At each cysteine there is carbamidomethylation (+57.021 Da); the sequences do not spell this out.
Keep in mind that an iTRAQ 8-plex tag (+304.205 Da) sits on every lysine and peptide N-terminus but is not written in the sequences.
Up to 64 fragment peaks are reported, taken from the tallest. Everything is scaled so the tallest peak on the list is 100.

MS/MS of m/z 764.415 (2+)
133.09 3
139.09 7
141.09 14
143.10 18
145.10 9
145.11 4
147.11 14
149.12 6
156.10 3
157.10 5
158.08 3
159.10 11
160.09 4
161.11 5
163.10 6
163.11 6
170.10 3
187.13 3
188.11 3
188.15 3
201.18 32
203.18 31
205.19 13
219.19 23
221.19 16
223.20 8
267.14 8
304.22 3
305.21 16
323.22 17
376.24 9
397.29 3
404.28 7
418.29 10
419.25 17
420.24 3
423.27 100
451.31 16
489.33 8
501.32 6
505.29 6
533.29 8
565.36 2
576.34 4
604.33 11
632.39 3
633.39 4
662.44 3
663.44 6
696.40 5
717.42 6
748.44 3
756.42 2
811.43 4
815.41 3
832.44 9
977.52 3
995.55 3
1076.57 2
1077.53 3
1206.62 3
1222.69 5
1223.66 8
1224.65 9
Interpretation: NNAIN[Deamidated]MNK (confidence 50%); else NNALN[Deamidated]MNK (confidence 50%)
Peak labels, taking the likeliest candidate:
b1	419.25
y1	451.31
a2	505.29
b2	533.29
y2	565.36
a3	576.34
b3	604.33
y3	696.40
b4	717.42
y4	811.43
b5-NH3	815.41
b5	832.44
y6	995.55
b7	1077.53

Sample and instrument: Biological source: Sus scrofa domesticus. Experimental condition: run type: fraction series; strain: Duroc x Landrace x Large White crossbred; material: longissimus dorsi skeletal muscle; multiplexed diets: control (1.31% lysine), lysine deficiency (0.83% lysine), lysine rescue, pooled reference; fraction: 10. Digested with trypsin. Instrument and fragmentation method: Orbitrap Fusion, HCD.